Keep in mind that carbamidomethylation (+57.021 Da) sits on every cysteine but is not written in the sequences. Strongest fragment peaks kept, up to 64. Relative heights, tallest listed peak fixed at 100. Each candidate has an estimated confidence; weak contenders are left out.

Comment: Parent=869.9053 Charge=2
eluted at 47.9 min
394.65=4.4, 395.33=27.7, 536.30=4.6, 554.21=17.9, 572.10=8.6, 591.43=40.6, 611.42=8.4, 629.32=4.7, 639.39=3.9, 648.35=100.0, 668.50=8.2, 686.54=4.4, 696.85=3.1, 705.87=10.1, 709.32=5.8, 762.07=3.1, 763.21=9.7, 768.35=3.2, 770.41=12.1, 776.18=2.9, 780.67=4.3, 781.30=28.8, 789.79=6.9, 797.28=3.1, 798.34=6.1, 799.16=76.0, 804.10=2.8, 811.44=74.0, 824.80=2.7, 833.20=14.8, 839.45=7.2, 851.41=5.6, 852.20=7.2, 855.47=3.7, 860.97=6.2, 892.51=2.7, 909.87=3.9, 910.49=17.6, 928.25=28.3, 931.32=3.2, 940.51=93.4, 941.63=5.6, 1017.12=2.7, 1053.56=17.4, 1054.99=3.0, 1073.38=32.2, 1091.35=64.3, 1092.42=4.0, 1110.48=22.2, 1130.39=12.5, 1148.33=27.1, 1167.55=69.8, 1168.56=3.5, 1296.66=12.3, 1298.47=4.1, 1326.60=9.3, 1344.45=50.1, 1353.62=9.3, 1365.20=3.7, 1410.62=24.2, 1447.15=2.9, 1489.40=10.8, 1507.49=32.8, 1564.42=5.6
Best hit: AAGEGGEGGIEYGPVYGR - very strong, 99%
PTMs: none; Elemental formula: C75H111N21O27; Precursor mass error: +0.1 ppm; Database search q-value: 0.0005; Protein: Major ampullate spidroin 3B variant 1 (MaSp3B1, A0A8X6QY90); Organism: Nephila pilipes; Observed mass: 1737.796 Da; Specificity: one end was not made by the enzyme; Order not fixed by the main ion series: A1-G3, P14-V15, G17-R18
Peak assignments: 395.33 y3 +YGR | 591.43 y5 +PV | 648.35 y6 +G | 811.44 y7 +Y | 940.51 y8 +E | 1053.56 y9 +I | 1110.48 y10 +G | 1167.55 y11 +G | 1296.66 y12 +E | 1353.62 y13 +G | 1410.62 y14 +G | 705.87 y14^2+ | 770.41 y15^2+ +E | 572.10 b7 | 629.32 b8 +G | 928.25 b11 +GIE | 1091.35 b12 +Y | 1148.33 b13 +G | 1344.45 b15 +PV | 1507.49 b16 +Y | 554.21 b7-H2O | 611.42 b8-H2O | 781.30 b10-H2O | 910.49 b11-H2O | 1073.38 b12-H2O | 1130.39 b13-H2O | 1326.60 b15-H2O | 799.16 b10 or y16^2+ | 860.97 precursor-H2O^2+ | 941.63 y8 iso1 | 1168.56 y11 iso1

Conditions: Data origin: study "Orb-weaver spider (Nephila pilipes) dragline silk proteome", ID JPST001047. Organism(s): Nephila pilipes. The protein sample was treated with trypsin for digestion. The instrument used was LTQ Orbitrap. Expect fragment mass errors of up to 0.5 m/z.